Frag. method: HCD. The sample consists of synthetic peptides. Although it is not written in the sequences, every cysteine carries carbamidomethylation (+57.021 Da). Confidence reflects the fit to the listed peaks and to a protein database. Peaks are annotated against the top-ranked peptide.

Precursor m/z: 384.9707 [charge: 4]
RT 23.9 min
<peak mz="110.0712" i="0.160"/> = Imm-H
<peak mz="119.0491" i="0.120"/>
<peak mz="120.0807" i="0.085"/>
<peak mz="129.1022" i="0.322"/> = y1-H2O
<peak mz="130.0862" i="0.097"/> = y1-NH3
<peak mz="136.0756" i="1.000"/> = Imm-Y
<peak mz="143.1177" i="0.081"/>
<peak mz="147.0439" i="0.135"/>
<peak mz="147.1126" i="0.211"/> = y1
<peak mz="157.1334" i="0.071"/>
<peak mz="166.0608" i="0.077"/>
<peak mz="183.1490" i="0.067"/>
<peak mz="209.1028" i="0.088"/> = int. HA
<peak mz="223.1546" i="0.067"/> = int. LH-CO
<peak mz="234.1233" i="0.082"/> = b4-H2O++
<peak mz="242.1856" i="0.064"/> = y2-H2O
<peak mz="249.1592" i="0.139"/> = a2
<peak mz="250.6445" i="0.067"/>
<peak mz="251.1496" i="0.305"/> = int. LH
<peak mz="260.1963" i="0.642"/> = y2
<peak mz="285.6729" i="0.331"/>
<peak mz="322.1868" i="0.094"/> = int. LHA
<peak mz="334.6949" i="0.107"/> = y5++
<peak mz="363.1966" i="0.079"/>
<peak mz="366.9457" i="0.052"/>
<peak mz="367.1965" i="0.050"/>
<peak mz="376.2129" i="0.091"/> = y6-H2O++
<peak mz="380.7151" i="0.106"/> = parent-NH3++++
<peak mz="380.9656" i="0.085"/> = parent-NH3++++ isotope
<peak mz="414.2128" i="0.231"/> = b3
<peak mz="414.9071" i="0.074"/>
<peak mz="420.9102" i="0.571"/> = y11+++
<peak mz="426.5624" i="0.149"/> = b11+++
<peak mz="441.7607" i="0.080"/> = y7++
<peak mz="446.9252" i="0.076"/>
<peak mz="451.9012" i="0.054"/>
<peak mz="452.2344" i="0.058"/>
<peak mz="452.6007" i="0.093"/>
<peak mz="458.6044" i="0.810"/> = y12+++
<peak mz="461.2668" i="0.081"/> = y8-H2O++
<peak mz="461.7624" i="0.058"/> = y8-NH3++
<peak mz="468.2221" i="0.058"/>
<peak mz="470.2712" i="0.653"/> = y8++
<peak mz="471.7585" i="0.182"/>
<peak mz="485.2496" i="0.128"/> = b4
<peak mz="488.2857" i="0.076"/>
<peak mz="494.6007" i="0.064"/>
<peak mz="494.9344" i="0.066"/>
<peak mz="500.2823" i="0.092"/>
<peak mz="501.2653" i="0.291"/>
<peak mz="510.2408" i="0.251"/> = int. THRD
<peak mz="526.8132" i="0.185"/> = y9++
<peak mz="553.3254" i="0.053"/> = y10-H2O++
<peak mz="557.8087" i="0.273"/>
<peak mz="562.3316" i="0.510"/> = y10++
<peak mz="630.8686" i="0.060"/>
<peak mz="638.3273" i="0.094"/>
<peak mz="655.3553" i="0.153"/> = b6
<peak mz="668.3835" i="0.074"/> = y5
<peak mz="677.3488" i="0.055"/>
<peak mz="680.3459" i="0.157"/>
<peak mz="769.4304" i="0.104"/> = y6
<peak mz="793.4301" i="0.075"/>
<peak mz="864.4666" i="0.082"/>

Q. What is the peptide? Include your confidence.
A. {"YLHALGITHRDLK": "firm"}

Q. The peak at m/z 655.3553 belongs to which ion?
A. Ion: b6. m/z: 655.3553. Corresponds to the first 6 residues (YLHALG), charge 1+.

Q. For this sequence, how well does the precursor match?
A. Taking 384.9716 as the calculated m/z, the error equals -2.3 ppm.

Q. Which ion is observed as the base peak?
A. That's Imm-Y at m/z 136.0756, in other words the immonium ion of tyrosine.

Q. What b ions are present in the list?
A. b3, b4, b6 and b11.